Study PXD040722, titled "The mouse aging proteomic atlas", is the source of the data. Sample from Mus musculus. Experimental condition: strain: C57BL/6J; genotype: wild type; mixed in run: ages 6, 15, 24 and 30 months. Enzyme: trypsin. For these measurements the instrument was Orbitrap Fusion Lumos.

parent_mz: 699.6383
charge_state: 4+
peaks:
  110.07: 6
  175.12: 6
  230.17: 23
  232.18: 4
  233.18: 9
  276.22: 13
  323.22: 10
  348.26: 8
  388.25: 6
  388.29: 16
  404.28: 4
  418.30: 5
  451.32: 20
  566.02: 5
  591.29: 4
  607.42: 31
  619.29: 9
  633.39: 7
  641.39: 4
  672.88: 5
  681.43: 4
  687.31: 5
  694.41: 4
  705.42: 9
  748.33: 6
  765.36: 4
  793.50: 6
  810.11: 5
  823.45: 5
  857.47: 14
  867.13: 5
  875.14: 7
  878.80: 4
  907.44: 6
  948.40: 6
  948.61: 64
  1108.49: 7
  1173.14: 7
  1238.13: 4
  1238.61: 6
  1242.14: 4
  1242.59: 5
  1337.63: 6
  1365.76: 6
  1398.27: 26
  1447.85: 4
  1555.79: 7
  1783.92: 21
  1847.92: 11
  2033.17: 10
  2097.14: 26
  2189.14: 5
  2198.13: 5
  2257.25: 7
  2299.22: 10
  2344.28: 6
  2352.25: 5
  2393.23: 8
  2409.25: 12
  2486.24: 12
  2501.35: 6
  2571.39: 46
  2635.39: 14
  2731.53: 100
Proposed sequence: [+304.2071]-M[+15.9949]SSSEEESK[+304.2071]IDLLDRK[+304.2071], probability 90%
Modified residues: a TMTpro tag on the N-terminus, oxidation on M1, a TMTpro tag on K9 and a TMTpro tag on K16
Monoisotopic mass: 2794.5204 Da
Backbone bonds with an ion: 6 of 15
Residues whose order the peaks leave open: S3-E7, S8-D11, L12-D14
Labelled peaks: y1 451.32 | y9(3+) 566.02 | y2 607.42 | y3-NH3 705.42 | b6-CH4SO 907.44 | y5 948.61 | prec(2+) 1398.27 | b11-CH4SO 1783.92 | b11 1847.92 | y14 2257.25 | y15 2344.28